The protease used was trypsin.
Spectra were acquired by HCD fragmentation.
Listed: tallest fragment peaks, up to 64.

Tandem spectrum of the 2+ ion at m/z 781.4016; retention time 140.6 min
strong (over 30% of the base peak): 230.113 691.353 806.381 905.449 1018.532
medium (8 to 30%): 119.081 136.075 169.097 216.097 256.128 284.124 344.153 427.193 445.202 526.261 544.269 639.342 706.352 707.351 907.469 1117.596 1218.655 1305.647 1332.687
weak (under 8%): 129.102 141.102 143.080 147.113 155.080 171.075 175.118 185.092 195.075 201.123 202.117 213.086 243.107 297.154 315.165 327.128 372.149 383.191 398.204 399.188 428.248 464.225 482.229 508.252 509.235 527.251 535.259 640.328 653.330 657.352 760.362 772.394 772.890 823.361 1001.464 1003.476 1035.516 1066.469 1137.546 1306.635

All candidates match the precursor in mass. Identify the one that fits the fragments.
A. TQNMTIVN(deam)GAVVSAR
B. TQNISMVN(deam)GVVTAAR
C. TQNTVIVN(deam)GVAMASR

Choice C, TQNTVIVN(deam)GVAMASR.

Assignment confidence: 99%
Fragment annotation: y1 at 175.12, int. TV at 201.12, a2 at 202.12, b2-NH3 at 213.09, int. NT at 216.10, b2 at 230.11, int. QN at 243.11, int. NTV-H2O at 297.15, int. NTV at 315.17, b3-NH3 at 327.13, b3 at 344.15, b4-H2O at 427.19, int. NTVI at 428.25, b4 at 445.20, y4 at 464.23, b5-H2O at 526.26, b5-NH3 at 527.25, y5 at 535.26, b5 at 544.27, b6-H2O at 639.34, b6-NH3 at 640.33, b6 at 657.35, y7 at 691.35, parent-H2O²⁺ at 772.39, parent-NH3²⁺ at 772.89, y8 at 806.38, y9 at 905.45, y10 at 1018.53, y11 at 1117.60, y12 at 1218.66, y13 at 1332.69